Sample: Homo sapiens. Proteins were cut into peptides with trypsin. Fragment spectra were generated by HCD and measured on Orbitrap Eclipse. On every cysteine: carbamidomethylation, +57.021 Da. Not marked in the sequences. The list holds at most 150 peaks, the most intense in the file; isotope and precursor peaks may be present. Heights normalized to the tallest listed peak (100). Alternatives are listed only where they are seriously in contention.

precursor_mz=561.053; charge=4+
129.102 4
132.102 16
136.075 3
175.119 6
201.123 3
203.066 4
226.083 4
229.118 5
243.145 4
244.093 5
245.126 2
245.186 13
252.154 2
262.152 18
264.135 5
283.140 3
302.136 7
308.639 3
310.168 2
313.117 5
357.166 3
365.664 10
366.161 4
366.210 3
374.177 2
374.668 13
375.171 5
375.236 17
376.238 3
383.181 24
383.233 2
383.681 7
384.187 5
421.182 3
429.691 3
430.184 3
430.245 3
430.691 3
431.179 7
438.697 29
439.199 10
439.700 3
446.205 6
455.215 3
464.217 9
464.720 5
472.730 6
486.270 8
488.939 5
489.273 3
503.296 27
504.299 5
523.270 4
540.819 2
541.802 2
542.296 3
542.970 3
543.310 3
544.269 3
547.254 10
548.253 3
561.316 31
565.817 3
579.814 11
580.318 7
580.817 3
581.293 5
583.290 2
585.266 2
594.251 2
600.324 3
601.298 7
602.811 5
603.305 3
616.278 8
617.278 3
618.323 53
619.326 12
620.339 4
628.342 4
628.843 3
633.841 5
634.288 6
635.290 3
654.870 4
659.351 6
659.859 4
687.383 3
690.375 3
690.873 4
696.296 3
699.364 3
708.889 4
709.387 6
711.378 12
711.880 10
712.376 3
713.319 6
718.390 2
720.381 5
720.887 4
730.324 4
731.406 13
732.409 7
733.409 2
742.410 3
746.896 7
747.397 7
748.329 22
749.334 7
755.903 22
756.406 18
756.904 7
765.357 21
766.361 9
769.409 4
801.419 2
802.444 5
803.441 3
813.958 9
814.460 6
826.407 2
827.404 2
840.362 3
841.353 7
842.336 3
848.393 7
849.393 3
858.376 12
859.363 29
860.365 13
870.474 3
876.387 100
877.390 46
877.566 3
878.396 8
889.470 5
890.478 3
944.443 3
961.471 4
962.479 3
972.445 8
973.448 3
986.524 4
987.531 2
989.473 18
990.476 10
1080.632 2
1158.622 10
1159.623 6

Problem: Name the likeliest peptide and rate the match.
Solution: SDVEKGGKIIMPPSALDQLSR
Assignment confidence: very strong, 99%
Other contenders: nothing close

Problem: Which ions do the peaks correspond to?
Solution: 175.119 y1 | 262.152 y2 | 375.236 y3 | 503.296 y4 | 252.154 y4 2+ | 618.323 y5 | 731.406 y6 | 366.210 y6 2+ | 802.444 y7 | 889.470 y8 | 986.524 y9 | 542.296 y10 2+ | 203.066 b2 | 302.136 b3 | 431.179 b4 | 801.419 b8 | 1158.622 b11 | 579.814 b11 2+ | 628.342 b12 2+ | 720.381 b14 2+ | 755.903 b15 2+ | 245.126 y2-NH3 | 486.270 y4-NH3 | 243.145 y4-H2O 2+ | 601.298 y5-NH3 | 711.378 b14-H2O 2+ | 746.896 b15-H2O 2+ | 581.293 internal PPSALD | 376.238 y3 M+1 | 504.299 y4 M+1 | 580.318 b11 2+ M+1 | 580.817 b11 2+ M+2 | 619.326 y5 M+1 | 628.843 b12 2+ M+1 | 711.880 b14-H2O 2+ M+1 | 712.376 b14-H2O 2+ M+2 | 720.887 b14 2+ M+1 | 732.409 y6 M+1 | 733.409 y6 M+2 | 747.397 b15-H2O 2+ M+1 | 756.406 b15 2+ M+1 | 756.904 b15 2+ M+2 | 803.441 y7 M+1 | 890.478 y8 M+1 | 987.531 y9 M+1 | 1159.623 b11 M+1
Probably mixed in: YPGQTSNQII (2+, m/z 560.79): 132.102 y1 | 245.186 y2 | 446.205 b4 | 547.254 b5 | 634.288 b6 | 748.329 b7 | 876.387 b8 | 989.473 b9